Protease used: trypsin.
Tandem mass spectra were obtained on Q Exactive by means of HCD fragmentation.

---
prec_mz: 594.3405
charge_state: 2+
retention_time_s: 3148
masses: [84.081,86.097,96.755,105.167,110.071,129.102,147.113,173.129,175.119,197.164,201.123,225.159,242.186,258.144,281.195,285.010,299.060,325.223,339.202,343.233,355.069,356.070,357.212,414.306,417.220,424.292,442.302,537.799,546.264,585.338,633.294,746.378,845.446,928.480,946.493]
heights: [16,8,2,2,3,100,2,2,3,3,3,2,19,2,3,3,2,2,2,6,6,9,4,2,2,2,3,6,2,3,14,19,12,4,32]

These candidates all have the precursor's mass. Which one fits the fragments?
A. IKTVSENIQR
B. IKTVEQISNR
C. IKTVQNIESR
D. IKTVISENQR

Answer: D
Matched b and y ion counts: 8 for A, 8 for B, 8 for C and 11 for D.

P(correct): 99%
Ions assigned: 175.119 = y1; 417.220 = y3; 546.264 = y4; 633.294 = y5; 746.378 = y6; 845.446 = y7; 946.493 = y8; 537.799 = y9++; 242.186 = b2; 343.233 = b3; 442.302 = b4; 928.480 = y8-H2O; 225.159 = b2-NH3; 325.223 = b3-H2O; 424.292 = b4-H2O; 414.306 = a4; 585.338 = p-H2O++; 173.129 = internal TV-CO; 201.123 = internal TV; 84.081 = imm(K-NH3); 86.097 = imm(L/I)